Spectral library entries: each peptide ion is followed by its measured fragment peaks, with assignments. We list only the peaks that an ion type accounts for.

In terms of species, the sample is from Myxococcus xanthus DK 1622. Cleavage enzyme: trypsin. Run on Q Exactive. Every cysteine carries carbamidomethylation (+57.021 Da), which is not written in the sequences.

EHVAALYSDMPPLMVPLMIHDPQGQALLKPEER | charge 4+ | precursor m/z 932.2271
BEGIN PEAKS
(267.108;21) = b2
(304.162;18) = y2
(308.197;18) = internal PPL
(310.212;15) = internal VPL
(342.185;16) = internal PLM
(348.164;8) = b3-18
(366.178;16) = b3
(437.214;12) = b4
(439.237;14) = internal MPPL
(490.244;13) = b5-18
(508.252;24) = b5
(530.258;35) = y4
(538.308;20) = internal PPLMV
(621.334;36) = b6
(658.357;15) = y5
(683.376;26) = y12(2+)
(691.376;22) = y18(3+)
(707.354;21) = internal PLMIHD
(771.436;6) = y6
(784.391;23) = b7
(809.420;15) = y14(2+)
(870.470;57) = y23(3+)
(968.452;17) = b9-18
(986.453;41) = b9
(1036.553;100) = y18(2+)
(1086.084;11) = y19(2+)
(1117.499;51) = b10
(1256.683;23) = y22(2+)
(1365.747;53) = y12
(1480.775;6) = y13
(1481.782;9) = y13+i
(1617.828;11) = y14
END PEAKS
Probability: 98%

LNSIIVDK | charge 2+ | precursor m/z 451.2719
BEGIN PEAKS
(72.082;19) = imm. V
(84.081;5) = imm. K-17
(86.097;100) = imm. L/I
(87.056;1) = imm. N
(88.040;1) = imm. D
(129.102;8) = y1-18
(130.086;4) = y1-17
(147.113;9) = y1
(173.129;3) = internal SI-28
(183.113;11) = internal SI-18
(185.165;2) = internal IV-28
(200.139;4) = a2
(201.123;5) = internal SI
(202.082;1) = internal NS
(211.108;8) = b2-17
(213.160;1) = internal IV
(227.176;1) = internal II
(228.134;10) = b2
(244.129;2) = y2-18
(262.140;15) = y2
(297.156;4) = b3-18
(298.140;2) = b3-17
(314.207;7) = internal SII
(315.166;6) = b3
(328.187;2) = internal IVD
(361.208;12) = y3
(411.224;2) = b4-17
(428.250;2) = b4
(474.293;12) = y4
(587.376;2) = y5
(674.407;11) = y6
(770.444;1) = y7-18
(771.427;3) = y7-17
(788.452;7) = y7
END PEAKS
Probability: 99%

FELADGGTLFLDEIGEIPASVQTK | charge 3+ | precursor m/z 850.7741
BEGIN PEAKS
(187.072;8) = internal AD
(197.129;6) = internal TL-18
(201.123;2) = internal LD-28
(215.139;5) = internal TL
(229.119;5) = internal LD
(238.119;2) = internal PAS-18
(243.134;3) = internal EL
(245.076;12) = internal DE
(249.124;9) = a2
(256.128;5) = internal PAS
(277.119;19) = b2
(300.156;13) = internal LAD
(358.162;7) = internal LDE
(358.209;5) = y3-18
(359.193;2) = y3-17
(365.709;12) = y7(2+)
(376.223;11) = y3
(390.203;9) = b3
(475.289;5) = y4
(483.256;7) = internal PASVQ
(505.232;3) = internal FLDE
(562.321;9) = y5
(576.267;5) = b5
(633.357;8) = y6
(712.398;3) = y7-18
(730.409;100) = y7
(773.347;3) = b8-18
(791.364;3) = b8
(843.504;12) = y8
(886.434;10) = b9-18
(904.448;8) = b9
(972.534;8) = y9
(1029.561;37) = y10
(1033.494;10) = b10-18
(1051.514;8) = b10
(1142.637;3) = y11
(1408.657;9) = b13
END PEAKS
Probability: 99%